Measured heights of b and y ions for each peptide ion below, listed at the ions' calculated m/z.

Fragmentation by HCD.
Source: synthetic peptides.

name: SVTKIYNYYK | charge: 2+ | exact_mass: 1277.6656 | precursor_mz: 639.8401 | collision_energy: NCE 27
| m/z | intensità | assegnazione |
| --- | --- | --- |
| 147.113 | 23 | y1 |
| 187.108 | 34 | b2 |
| 288.155 | 9 | b3 |
| 310.176 | 29 | y2 |
| 473.239 | 33 | y3 |
| 496.266 | 4 | y7^2+ |
| 546.790 | 100 | y8^2+ |
| 596.324 | 7 | y9^2+ |
| 806.441 | 9 | b7 |
| 969.504 | 9 | b8 |
| 991.525 | 30 | y7 |
| 1092.572 | 90 | y8 |
| 1132.567 | 7 | b9 |
//

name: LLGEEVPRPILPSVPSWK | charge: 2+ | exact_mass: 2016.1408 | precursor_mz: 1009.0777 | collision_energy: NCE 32
| m/z | intensità | assegnazione |
| --- | --- | --- |
| 147.113 | 12 | y1 |
| 227.175 | 8 | b2 |
| 284.197 | 3 | b3 |
| 333.192 | 24 | y2 |
| 420.224 | 9 | y3 |
| 517.277 | 100 | y4 |
| 542.282 | 5 | b5 |
| 641.350 | 3 | b6 |
| 688.906 | 5 | y12^2+ |
| 738.440 | 4 | y13^2+ |
| 800.430 | 14 | y7 |
| 894.504 | 6 | b8 |
| 895.994 | 4 | y16^2+ |
| 1026.598 | 3 | y9 |
| 1104.641 | 3 | b10 |
| 1217.725 | 19 | b11 |
| 1376.805 | 12 | y12 |
| 1401.810 | 9 | b13 |
| 1475.873 | 3 | y13 |
| 1500.878 | 40 | b14 |
| 1684.963 | 6 | b16 |
| 1790.980 | 4 | y16 |
//

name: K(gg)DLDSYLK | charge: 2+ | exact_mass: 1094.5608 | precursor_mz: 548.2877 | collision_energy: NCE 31
| m/z | intensità | assegnazione |
| --- | --- | --- |
| 147.113 | 69 | y1 |
| 260.197 | 35 | y2 |
| 358.172 | 18 | b2 |
| 423.260 | 12 | y3 |
| 471.256 | 10 | b3 |
| 510.292 | 44 | y4 |
| 586.283 | 13 | b4 |
| 625.319 | 42 | y5 |
| 673.315 | 11 | b5 |
| 738.403 | 93 | y6 |
| 836.378 | 26 | b6 |
| 853.430 | 100 | y7 |
| 949.463 | 13 | b7 |
//

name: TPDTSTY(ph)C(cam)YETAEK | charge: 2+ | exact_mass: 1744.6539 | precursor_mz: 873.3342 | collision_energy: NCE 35
| m/z | intensità | assegnazione |
| --- | --- | --- |
| 147.113 | 71 | y1 |
| 199.108 | 32 | b2 |
| 276.155 | 51 | y2 |
| 314.135 | 99 | b3 |
| 347.193 | 22 | y3 |
| 415.182 | 18 | b4 |
| 448.240 | 100 | y4 |
| 577.283 | 29 | y5 |
| 740.346 | 65 | y6 |
| 900.377 | 24 | y7 |
| 1006.322 | 25 | b8 |
| 1244.454 | 56 | y9 |
| 1331.486 | 52 | y10 |
//

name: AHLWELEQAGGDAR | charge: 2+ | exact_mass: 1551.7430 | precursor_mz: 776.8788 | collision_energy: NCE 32
| m/z | intensità | assegnazione |
| --- | --- | --- |
| 175.119 | 15 | y1 |
| 209.103 | 100 | b2 |
| 246.156 | 47 | y2 |
| 322.187 | 60 | b3 |
| 475.226 | 2 | y5 |
| 508.267 | 2 | b4 |
| 546.263 | 7 | y6 |
| 637.309 | 4 | b5 |
| 674.322 | 8 | y7 |
| 741.360 | 3 | y13^2+ |
| 803.364 | 16 | y8 |
| 916.448 | 23 | y9 |
| 1045.491 | 24 | y10 |
| 1231.570 | 52 | y11 |
| 1344.654 | 33 | y12 |
//

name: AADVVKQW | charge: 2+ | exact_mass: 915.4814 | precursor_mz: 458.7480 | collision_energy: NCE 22
| m/z | intensità | assegnazione |
| --- | --- | --- |
| 143.081 | 55 | b2 |
| 205.097 | 82 | y1 |
| 258.108 | 50 | b3 |
| 330.197 | 5 | y5^2+ |
| 333.156 | 9 | y2 |
| 356.703 | 5 | b7^2+ |
| 357.177 | 25 | b4 |
| 387.711 | 5 | y6^2+ |
| 423.229 | 77 | y7^2+ |
| 456.245 | 9 | b5 |
| 461.251 | 32 | y3 |
| 560.319 | 84 | y4 |
| 584.340 | 2 | b6 |
| 659.388 | 25 | y5 |
| 712.399 | 75 | b7 |
| 774.414 | 100 | y6 |
| 845.452 | 20 | y7 |
//